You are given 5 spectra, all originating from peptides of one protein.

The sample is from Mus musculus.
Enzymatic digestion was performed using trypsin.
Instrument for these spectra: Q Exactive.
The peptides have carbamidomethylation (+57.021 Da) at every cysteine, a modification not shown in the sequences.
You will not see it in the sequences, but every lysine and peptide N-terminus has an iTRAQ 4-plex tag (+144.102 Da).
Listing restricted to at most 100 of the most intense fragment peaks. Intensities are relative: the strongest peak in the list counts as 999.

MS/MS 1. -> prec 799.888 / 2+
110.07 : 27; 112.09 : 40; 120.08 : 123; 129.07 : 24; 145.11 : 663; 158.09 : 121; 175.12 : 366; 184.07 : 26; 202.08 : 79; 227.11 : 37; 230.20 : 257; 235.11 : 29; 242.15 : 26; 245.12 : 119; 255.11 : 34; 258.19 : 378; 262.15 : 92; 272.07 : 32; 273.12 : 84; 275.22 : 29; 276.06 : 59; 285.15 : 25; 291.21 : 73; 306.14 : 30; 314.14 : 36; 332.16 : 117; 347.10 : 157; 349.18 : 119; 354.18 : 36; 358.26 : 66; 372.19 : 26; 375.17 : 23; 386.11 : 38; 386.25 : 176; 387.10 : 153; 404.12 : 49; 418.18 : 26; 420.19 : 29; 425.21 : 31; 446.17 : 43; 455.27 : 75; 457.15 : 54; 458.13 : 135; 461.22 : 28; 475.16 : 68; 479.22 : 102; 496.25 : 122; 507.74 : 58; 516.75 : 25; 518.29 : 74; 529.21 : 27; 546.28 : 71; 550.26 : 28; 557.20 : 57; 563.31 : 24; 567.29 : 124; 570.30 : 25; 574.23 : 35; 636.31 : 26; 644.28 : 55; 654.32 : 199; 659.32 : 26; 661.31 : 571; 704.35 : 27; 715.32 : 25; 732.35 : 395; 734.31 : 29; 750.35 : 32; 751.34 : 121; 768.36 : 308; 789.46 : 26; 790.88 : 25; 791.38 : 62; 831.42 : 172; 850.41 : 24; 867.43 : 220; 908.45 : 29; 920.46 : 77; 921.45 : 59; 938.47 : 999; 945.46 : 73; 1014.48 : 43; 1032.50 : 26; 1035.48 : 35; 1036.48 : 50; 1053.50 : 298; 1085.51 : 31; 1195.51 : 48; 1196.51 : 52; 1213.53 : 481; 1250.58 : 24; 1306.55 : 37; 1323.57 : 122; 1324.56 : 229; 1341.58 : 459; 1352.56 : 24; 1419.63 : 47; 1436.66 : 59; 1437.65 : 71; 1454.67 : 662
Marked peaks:
112.09	immonium R-NH3
120.08	immonium F
145.11	cleaved tag
158.09	y1-NH3
175.12	y1
184.07	internal NS-H2O
202.08	internal NS
230.20	a1
235.11	internal FS
245.12	y2-NH3
255.11	internal NSA-H2O
258.19	b1
262.15	y2
273.12	internal NSA
276.06	internal CD
285.15	internal AVN
306.14	internal SAF
332.16	y3-NH3
347.10	internal CDA
349.18	y3
358.26	a2
372.19	internal AVNS
386.25	b2
404.12	internal QCD
420.19	internal NSAF
425.21	y8-H2O++
446.17	internal CDAV
475.16	internal QCDA
479.22	y4-NH3
496.25	y4
518.29	a3
546.28	b3
550.26	y5-NH3
567.29	y5
636.31	y6-H2O
644.28	b4-NH3
654.32	y6
661.31	b4
704.35	a5
715.32	b5-NH3
732.35	b5
750.35	y7-H2O
751.34	y7-NH3
768.36	y7
790.88	precursor-H2O++
791.38	precursor-NH3++
831.42	b6
850.41	y8-NH3
867.43	y8
920.46	y9-H2O
921.45	y9-NH3
938.47	y9
945.46	b7
1014.48	b8-H2O
1035.48	y10-H2O
1036.48	y10-NH3
1053.50	y10
1085.51	b9-H2O
1195.51	y11-H2O
1196.51	y11-NH3
1213.53	y11
1323.57	y12-H2O
1324.56	y12-NH3
1341.58	y12
Call: LQCDAVNSAFSSR
P(correct): 99%

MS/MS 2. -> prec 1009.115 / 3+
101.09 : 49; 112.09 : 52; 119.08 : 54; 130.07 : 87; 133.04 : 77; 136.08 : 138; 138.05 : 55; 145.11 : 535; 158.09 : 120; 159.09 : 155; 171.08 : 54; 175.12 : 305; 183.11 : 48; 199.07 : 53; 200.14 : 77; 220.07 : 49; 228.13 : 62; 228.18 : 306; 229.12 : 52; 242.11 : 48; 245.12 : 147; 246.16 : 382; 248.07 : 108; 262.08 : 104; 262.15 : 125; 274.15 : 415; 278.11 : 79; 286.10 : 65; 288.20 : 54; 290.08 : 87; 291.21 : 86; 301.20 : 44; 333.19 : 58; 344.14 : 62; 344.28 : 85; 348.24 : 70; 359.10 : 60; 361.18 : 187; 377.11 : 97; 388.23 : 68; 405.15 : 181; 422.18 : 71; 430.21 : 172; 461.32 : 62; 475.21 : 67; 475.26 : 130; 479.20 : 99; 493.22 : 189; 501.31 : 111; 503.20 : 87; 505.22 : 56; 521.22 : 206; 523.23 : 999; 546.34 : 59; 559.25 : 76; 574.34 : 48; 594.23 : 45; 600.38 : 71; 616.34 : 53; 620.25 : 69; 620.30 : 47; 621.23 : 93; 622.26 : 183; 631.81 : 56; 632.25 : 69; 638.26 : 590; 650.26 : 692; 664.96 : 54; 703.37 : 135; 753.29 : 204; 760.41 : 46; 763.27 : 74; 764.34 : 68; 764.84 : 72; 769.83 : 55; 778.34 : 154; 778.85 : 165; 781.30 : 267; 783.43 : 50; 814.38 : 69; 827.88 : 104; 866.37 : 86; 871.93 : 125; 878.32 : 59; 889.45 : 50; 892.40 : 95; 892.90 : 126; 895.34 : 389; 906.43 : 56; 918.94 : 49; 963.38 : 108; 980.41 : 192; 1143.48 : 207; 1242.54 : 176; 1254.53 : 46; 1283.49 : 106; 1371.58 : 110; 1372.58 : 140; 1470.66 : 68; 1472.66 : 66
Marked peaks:
112.09	immonium R-NH3
133.04	immonium C(cam)
136.08	immonium Y
145.11	cleaved tag
158.09	y1-NH3
159.09	immonium W
175.12	y1
200.14	internal NI-CO
220.07	internal SC-CO
228.13	internal NI
229.12	internal VE
245.12	y2-NH3
246.16	a1
248.07	internal SC
262.08	internal TC
262.15	y2
274.15	b1
278.11	internal YN
290.08	internal CE
333.19	a2
344.14	internal IDD
359.10	internal SCE-H2O
361.18	b2
377.11	internal SCE
388.23	internal DK
405.15	y3-NH3
422.18	y3
475.26	internal SDK
493.22	a3
501.31	internal KVE
503.20	b3-H2O
505.22	y4-H2O
521.22	b3
523.23	y4
574.34	internal SDKV
600.38	internal KVEV
616.34	internal DKVE
620.25	y5-H2O
621.23	y5-NH3
622.26	a4
632.25	b4-H2O
638.26	y5
650.26	b4
753.29	y6
769.83	b10-NH3++
778.34	b10++
778.85	b10++ M+1
781.30	b5
827.88	b11++
866.37	y7
871.93	y13++
878.32	b6-NH3
892.40	b12++
892.90	b12++ M+1
895.34	b6
963.38	y8-NH3
980.41	y8
1143.48	y9
1242.54	y10
1283.49	b9
1371.58	y11
1372.58	y11 M+1
1470.66	y12
Call: ESCEMNWSDKVEVYNIDDTCSR
P(correct): 99%

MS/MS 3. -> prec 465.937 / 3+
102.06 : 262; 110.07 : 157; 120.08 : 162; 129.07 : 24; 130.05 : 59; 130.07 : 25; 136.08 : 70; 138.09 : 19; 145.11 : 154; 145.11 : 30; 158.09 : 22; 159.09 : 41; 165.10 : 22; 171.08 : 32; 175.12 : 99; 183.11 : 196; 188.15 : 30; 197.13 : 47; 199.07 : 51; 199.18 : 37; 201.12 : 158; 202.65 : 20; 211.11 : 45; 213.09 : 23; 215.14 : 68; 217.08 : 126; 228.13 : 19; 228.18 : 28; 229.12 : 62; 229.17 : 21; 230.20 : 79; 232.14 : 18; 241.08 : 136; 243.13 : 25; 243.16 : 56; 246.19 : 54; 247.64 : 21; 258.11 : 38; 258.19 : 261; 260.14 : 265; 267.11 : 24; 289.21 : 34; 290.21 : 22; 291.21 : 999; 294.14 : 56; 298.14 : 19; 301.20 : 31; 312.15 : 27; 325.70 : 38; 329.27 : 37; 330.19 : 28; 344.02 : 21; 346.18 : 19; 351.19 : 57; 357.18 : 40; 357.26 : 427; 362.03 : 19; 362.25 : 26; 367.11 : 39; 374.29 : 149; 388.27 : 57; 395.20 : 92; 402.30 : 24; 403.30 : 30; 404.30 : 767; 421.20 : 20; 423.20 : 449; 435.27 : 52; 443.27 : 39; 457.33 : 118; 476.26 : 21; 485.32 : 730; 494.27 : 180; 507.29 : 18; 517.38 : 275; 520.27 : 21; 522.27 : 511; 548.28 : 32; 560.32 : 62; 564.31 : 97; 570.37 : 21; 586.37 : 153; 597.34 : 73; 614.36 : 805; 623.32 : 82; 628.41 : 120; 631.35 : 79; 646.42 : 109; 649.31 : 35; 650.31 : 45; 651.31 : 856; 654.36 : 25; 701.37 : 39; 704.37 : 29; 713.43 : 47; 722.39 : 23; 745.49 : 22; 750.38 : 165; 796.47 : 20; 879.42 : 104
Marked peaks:
102.06	immonium E
136.08	immonium Y
145.11	cleaved tag
201.12	internal VE-CO
202.65	y2++
211.11	internal VE-H2O
215.14	internal EL-CO
229.12	internal VE
232.14	a1
243.13	internal EL
260.14	b1
291.21	y1
395.20	a2
404.30	y2
423.20	b2
494.27	a3
517.38	y3
522.27	b3
623.32	a4
628.41	y4-H2O
646.42	y4
651.31	b4
722.39	a5
745.49	y5
750.38	b5
879.42	b6
Call: DYVEVELLK
P(correct): 99%

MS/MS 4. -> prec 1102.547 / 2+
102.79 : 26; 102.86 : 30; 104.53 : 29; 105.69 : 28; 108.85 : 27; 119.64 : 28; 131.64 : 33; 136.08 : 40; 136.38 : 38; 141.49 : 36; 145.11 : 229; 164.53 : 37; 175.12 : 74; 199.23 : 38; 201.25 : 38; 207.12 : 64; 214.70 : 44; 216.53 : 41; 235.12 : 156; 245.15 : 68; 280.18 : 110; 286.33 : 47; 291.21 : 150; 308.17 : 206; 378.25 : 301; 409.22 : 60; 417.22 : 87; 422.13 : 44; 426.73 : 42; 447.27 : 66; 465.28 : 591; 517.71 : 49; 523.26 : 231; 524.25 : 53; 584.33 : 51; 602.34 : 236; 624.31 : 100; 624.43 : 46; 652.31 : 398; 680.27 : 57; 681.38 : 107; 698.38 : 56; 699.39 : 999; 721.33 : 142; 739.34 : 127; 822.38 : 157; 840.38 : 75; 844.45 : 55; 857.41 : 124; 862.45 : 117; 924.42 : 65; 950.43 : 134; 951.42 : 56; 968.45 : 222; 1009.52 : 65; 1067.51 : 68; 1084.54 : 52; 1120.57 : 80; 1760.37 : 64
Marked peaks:
136.08	immonium Y
145.11	cleaved tag
207.12	internal PH-CO
235.12	internal PH
280.18	a1
291.21	y1
308.17	b1
378.25	y2
409.22	b2
447.27	y3-H2O
465.28	y3
523.26	b3
584.33	y4-H2O
602.34	y4
624.31	a4
652.31	b4
681.38	y5-H2O
699.39	y5
721.33	b5-H2O
739.34	b5
822.38	b6-H2O
840.38	b6
844.45	y6-H2O
862.45	y6
950.43	b7-H2O
951.42	b7-NH3
968.45	b7
1009.52	y7
1067.51	b8
Call: YTNESTQVQFYPHSSK
P(correct): 99%

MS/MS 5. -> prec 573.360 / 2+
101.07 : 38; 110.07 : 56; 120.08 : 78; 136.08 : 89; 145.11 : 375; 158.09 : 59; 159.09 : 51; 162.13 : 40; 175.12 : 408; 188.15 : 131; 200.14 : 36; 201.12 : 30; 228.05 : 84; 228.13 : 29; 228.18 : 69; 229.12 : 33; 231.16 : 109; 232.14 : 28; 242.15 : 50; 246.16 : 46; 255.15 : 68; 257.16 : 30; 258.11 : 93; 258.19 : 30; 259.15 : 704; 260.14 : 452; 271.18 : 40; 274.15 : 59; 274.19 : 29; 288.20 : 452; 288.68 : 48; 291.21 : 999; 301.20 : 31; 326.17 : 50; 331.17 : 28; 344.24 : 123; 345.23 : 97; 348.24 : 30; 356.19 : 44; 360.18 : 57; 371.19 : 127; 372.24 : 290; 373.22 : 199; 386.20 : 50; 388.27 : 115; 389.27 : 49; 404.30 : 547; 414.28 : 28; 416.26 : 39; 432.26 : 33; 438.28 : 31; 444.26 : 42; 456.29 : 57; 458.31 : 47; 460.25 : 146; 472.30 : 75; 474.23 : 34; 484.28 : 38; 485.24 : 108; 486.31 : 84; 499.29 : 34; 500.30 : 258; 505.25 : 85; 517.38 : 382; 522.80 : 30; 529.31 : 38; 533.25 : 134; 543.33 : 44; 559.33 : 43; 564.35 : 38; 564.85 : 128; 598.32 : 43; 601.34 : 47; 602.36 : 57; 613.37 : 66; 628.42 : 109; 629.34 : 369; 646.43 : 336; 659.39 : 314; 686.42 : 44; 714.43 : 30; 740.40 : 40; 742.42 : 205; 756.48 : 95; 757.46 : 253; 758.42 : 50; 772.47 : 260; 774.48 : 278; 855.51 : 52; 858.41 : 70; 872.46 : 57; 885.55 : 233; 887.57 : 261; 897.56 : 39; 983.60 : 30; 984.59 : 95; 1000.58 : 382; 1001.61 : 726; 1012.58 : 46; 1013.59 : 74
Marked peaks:
101.07	immonium Q
145.11	cleaved tag
231.16	a1
242.15	internal IQ
258.11	internal QE
259.15	b1
274.19	y1-NH3
291.21	y1
344.24	a2
371.19	internal IQE
372.24	b2
404.30	y2
472.30	a3
484.28	internal IQEL
500.30	b3
517.38	y3
564.35	precursor-H2O++
564.85	precursor-NH3++
601.34	a4
628.42	y4-H2O
629.34	b4
646.43	y4
714.43	a5
742.42	b5
756.48	y5-H2O
757.46	y5-NH3
774.48	y5
855.51	b6
887.57	y6
Call: NIQELLK
P(correct): 99%

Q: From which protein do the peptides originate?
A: Tektin-4 (Tekt4, Q149S1).

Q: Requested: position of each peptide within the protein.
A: DYVEVELLK (170-178), NIQELLK (185-191), ESCEMNWSDKVEVYNIDDTCSR (209-230), YTNESTQVQFYPHSSK (231-246), LQCDAVNSAFSSR (295-307).

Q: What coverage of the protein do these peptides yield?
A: Out of 447 residues, 67; that is 15%.